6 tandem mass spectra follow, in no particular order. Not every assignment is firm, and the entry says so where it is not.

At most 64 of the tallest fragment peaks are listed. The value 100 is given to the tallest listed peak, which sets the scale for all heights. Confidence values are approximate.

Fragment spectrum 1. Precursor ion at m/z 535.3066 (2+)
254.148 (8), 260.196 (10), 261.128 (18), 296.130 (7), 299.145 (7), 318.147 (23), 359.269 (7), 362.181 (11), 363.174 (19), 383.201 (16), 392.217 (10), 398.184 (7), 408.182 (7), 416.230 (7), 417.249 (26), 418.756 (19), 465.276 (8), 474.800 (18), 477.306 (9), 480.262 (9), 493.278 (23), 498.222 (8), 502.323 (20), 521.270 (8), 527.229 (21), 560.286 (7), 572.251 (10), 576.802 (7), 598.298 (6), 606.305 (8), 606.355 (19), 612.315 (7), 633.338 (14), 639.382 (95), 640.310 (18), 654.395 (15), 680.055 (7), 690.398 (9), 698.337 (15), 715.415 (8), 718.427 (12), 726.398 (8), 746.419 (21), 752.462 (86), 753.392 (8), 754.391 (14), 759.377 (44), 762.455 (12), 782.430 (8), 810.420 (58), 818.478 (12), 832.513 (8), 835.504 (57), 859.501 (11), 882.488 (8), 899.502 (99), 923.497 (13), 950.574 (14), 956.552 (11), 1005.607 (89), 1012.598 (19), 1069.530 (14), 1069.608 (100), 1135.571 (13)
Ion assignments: 254.148 = b3-64 | 260.196 = y2 | 318.147 = b3 | 398.184 = M[Oxidation]LH internal | 493.278 = LHEL internal | 502.323 = y4 | 527.229 = M[Oxidation]LHE internal | 633.338 = b6-64 | 639.382 = y5 | 746.419 = b7-64 | 752.462 = y6 | 810.420 = b7 | 835.504 = y7-64 | 859.501 = b8-64 | 882.488 = y7-17 | 899.502 = y7 | 923.497 = b8 | 1012.598 = y8 | 1069.608 = p
Candidate peptides:
1. GIM[Oxidation]LHELIK	secure, 99%
Bonds covered: 7 of 8; Species: Mus musculus; Residues the ladder does not order: E6-L7

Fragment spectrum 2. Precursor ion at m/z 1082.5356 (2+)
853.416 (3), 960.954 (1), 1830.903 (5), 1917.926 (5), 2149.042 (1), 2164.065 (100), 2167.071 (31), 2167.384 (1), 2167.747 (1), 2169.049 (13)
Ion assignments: 853.416 = b8 | 1830.903 = y16 | 1917.926 = y17 | 2164.065 = p
Candidate peptides:
1. VFSPDGHLFQVEYAQEAVK	uncertain, 60%
2. something else	uncertain, 40%

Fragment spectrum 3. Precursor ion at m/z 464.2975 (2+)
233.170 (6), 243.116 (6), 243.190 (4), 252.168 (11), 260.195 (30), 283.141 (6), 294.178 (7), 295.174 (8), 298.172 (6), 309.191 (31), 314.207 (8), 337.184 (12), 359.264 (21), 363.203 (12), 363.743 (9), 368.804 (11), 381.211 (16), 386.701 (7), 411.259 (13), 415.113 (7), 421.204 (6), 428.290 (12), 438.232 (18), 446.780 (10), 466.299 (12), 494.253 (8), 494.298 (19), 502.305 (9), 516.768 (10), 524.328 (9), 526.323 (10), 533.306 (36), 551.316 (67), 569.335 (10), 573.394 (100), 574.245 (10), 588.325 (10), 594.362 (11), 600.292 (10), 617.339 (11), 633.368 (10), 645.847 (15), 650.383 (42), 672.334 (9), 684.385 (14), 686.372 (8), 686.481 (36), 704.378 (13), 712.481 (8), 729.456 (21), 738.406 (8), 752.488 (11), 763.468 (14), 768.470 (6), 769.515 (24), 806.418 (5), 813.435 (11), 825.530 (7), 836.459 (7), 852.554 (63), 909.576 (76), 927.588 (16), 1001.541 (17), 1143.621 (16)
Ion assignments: 260.195 = y2 | 314.207 = TLV internal | 337.184 = b4-18 | 359.264 = y3 | 411.259 = T[Dehydrated]ITL internal | 438.232 = b5-18 | 551.316 = b6-18 | 569.335 = b6 | 573.394 = y5 | 650.383 = b7-18 | 686.481 = y6 | 752.488 = y7-17 | 763.468 = b8-18 | 769.515 = y7 | 852.554 = y8-18 | 927.588 = p
Candidate peptides:
1. GTT[Dehydrated]ITLVLK	probable, 85%
2. something else	outside chance, 15%
Bonds covered: 5 of 8; Species: Mus musculus; Residues the ladder does not order: G1-T2, T5-L6, L8-K9

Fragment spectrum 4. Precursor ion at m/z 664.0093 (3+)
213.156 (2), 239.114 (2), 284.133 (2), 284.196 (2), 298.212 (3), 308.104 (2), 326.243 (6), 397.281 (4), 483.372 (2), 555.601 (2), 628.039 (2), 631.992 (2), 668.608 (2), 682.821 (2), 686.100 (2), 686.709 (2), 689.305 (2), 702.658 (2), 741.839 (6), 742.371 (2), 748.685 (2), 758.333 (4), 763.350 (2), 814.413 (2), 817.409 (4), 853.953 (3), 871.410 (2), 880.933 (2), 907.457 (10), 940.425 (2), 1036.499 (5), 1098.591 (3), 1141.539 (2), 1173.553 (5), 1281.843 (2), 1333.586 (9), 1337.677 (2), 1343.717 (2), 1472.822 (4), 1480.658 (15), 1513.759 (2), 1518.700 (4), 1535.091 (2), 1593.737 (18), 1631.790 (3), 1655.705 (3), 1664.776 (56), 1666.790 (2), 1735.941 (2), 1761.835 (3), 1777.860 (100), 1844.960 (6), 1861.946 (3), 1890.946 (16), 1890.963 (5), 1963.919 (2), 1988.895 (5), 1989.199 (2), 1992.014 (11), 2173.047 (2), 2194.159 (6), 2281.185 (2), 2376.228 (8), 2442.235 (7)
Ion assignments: 284.133 = y2 | 298.212 = LLA internal | 308.104 = FC[Carbamidomethyl] internal | 326.243 = b3 | 397.281 = b4 | 555.601 = y13^3+ | 853.953 = b14^2+ | 907.457 = y7 | 1036.499 = y8 | 1173.553 = y9 | 1333.586 = y10 | 1480.658 = y11 | 1593.737 = y12 | 1664.776 = y13 | 1777.860 = y14 | 1890.946 = y15
Candidate peptides:
1. VLLALFC[Carbamidomethyl]HEPC[Carbamidomethyl]RPLHQ	secure, 99%
Bonds covered: 10 of 15; Species: Mus musculus; Residues the ladder does not order: P10-L14, H15-Q16

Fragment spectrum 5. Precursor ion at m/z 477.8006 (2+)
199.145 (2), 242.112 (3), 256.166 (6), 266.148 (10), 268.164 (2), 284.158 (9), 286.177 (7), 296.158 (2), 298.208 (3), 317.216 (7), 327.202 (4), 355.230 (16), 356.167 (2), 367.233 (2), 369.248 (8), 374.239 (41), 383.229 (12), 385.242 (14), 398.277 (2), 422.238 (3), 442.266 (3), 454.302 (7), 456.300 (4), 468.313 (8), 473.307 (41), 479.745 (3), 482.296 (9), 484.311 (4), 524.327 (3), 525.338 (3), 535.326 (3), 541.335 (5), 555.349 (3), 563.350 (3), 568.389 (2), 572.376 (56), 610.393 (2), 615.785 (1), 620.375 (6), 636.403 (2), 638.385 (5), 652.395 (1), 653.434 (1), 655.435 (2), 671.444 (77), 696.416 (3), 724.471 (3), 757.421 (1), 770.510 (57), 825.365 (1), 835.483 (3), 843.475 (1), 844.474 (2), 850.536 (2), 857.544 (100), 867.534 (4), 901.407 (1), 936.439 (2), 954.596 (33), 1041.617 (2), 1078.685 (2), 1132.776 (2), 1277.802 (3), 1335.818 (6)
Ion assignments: 199.145 = VV internal | 256.166 = a3 | 266.148 = b3-18 | 268.164 = SVV-18 internal | 284.158 = b3 | 286.177 = SVV internal | 317.216 = y3 | 327.202 = VGLG internal | 355.230 = a4 | 369.248 = VVGL internal | 374.239 = y4 | 383.229 = b4 | 385.242 = SVVV internal | 454.302 = a5 | 473.307 = y5 | 482.296 = b5 | 555.349 = y6-17 | 563.350 = b6-18 | 572.376 = y6 | 610.393 = a7 | 620.375 = b7-18 | 638.385 = b7 | 671.444 = y7 | 770.510 = y8 | 857.544 = y9 | 954.596 = p
Candidate peptides:
1. PSVVVVGLGK	secure, 99%
Bonds covered: 7 of 9; Species: Mus musculus; Residues the ladder does not order: L8-K10

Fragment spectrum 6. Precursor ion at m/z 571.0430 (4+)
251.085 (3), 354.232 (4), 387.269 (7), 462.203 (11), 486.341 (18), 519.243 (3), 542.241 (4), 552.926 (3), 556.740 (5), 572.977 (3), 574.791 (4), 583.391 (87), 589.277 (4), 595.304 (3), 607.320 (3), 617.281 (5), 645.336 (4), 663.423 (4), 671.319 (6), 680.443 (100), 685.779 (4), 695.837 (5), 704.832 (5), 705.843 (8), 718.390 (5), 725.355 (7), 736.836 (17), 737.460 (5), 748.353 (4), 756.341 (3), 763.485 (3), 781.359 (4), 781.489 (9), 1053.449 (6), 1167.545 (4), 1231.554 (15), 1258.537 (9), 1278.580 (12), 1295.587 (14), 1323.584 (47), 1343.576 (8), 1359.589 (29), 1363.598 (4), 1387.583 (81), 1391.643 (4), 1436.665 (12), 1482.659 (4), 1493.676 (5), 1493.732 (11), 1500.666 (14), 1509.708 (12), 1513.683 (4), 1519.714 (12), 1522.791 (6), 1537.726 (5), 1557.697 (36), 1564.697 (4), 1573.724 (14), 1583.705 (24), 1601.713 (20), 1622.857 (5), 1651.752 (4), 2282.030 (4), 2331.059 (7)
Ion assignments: 387.269 = y3 | 462.203 = b4 | 486.341 = y4 | 583.391 = y5 | 663.423 = y6-17 | 680.443 = y6 | 718.390 = y13^2+ | 763.485 = y7-18 | 781.489 = y7 | 1323.584 = b13-64 | 1359.589 = a13 | 1387.583 = b13 | 1436.665 = b14-64 | 1482.659 = b14-18 | 1500.666 = b14 | 1522.791 = y14 | 1537.726 = b15-64 | 1573.724 = a15 | 1583.705 = b15-18 | 1601.713 = b15
Candidate peptides:
1. M[Oxidation]SVQPTVSLGGFEITPPVVLR, carrying a calcium ion in place of two protons (+37.947 Da) at an undetermined site	uncertain, 40%
2. something else	uncertain, 60%

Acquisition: The biological material was derived from Mus musculus. Proteolysis: trypsin. The mass spectrometer used for acquisition was timsTOF Pro. The software merged each recognised isotope cluster into one peak at charge 1.